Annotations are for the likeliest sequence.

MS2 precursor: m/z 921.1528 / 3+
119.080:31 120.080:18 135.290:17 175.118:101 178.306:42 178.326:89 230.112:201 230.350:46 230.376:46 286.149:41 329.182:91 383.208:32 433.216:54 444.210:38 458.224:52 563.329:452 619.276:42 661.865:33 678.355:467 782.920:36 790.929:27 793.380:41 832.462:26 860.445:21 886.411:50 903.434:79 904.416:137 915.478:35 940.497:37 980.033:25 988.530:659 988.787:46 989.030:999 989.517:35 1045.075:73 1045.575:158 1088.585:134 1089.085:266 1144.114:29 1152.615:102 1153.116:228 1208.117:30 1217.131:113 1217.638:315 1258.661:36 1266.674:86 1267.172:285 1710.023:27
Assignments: y1 +R 175.118, y12²⁺ 661.865, y14²⁺ +EL 782.920, y15²⁺ +V 832.462, y18²⁺ +PSQ 988.530, y19²⁺ +L 1045.075, y20²⁺ +S 1088.585, y21²⁺ +Q 1152.615, y22²⁺ +E 1217.131, y23²⁺ +V 1266.674, b2 +TQ 230.112, b3 +V 329.182, b4 +E 458.224, y18-NH3²⁺ 980.033, y21-NH3²⁺ 1144.114, y22-H2O²⁺ 1208.117, p-NH3³⁺ 915.478, int VEQS 444.210, y18²⁺ isotope 989.030, y19²⁺ isotope 1045.575, y20²⁺ isotope 1089.085, y21²⁺ isotope 1153.116, y22²⁺ isotope 1217.638
First choice: TQVEQSLPSQVELPESVQVGTRPPR
Probability correct: 90%
PTMs: none; Formula: C118H197N35O41; Theoretical neutral mass: 2760.4406 Da; Precursor error: -1.5 ppm; Matched intensity: 64%; Cleavages seen: 10 of 24; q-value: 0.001; From protein: Nucleic acid-binding protein (FGENESH: predicted gene_8.117, A0A0K3CML8); Position in protein: 45-69; Organism: Rhodotorula toruloides; Precursor neutral mass: 2760.437 Da; Specificity: one end was not made by the enzyme

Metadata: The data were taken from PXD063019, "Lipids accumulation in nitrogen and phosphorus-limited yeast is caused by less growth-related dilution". The study covers Yarrowia lipolytica and Rhodotorula toruloides. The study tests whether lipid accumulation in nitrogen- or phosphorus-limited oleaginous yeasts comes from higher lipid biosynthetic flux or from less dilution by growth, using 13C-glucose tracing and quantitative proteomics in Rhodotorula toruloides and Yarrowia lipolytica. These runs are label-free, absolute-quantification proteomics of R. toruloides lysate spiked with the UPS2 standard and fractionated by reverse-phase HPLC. Recorded for this sample: strain: IFO0880; material: cells; method: label-free data-dependent acquisition, Orbitrap Fusion Lumos. Cleavage enzyme: trypsin. Fragmentation was done with HCD.